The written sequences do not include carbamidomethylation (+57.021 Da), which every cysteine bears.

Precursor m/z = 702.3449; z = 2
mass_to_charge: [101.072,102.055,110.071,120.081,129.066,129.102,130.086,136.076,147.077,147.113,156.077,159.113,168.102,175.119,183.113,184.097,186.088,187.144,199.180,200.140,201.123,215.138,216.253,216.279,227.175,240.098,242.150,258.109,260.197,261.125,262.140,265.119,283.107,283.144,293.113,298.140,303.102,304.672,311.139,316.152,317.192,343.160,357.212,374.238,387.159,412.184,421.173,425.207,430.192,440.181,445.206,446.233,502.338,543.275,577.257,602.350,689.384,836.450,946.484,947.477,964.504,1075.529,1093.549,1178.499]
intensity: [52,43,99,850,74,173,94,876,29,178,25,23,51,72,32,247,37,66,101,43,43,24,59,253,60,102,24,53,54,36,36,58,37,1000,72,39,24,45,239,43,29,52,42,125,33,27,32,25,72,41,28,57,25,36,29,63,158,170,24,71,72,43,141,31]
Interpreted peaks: y(1) +K at 147.113 | y(2) +I at 260.197 | y(3) +N at 374.238 | y(4) +K[Succinyl] at 602.350 | y(5) +S at 689.384 | y(6) +F at 836.450 | y(7) +Q at 964.504 | y(8) +E at 1093.549 | b(2) +FY at 311.139 | b(3) +E at 440.181 | y(1)-H2O at 129.102 | y(1)-NH3 at 130.086 | y(3)-NH3 at 357.212 | y(7)-NH3 at 947.477 | y(8)-H2O at 1075.529 | a(2) at 283.144 | a(3) at 412.184 | int EQ-H2O at 240.098 | int EQ at 258.109 | int YE-CO at 265.119 | int YE at 293.113 | int SK[Succinyl]-H2O at 298.140 | int SK[Succinyl] at 316.152 | int K[Succinyl]N at 343.160 | int YEQ at 421.173 | int SK[Succinyl]N at 430.192 | int SK[Succinyl]NI at 543.275 | int FSK[Succinyl]N at 577.257 | immonium Q at 101.072 | immonium E at 102.055 | immonium F at 120.081 | immonium Y at 136.076
Likeliest peptide: FYEQFSK[Succinyl]NIK [secure]
Modified residues: succinylation on K7
Theoretical neutral mass: 1402.6769 Da
Error: -1.2 ppm
Share of listed intensity explained: 74%
Bond coverage: 8 of 9
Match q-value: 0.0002
Taxon: Mus musculus
Stretches of unproven order: F1-Y2

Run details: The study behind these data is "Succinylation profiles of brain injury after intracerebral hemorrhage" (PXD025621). The sample was prepared from Mus musculus. Recorded for this sample: strain: C57BL/6; material: brain tissue; treatment: sham (saline injection); time: 3 days after surgery; extract: succinyllysine-enriched peptides. The proteins underwent trypsin digestion. Peptides were fragmented with HCD and the spectra were recorded on Q Exactive HF.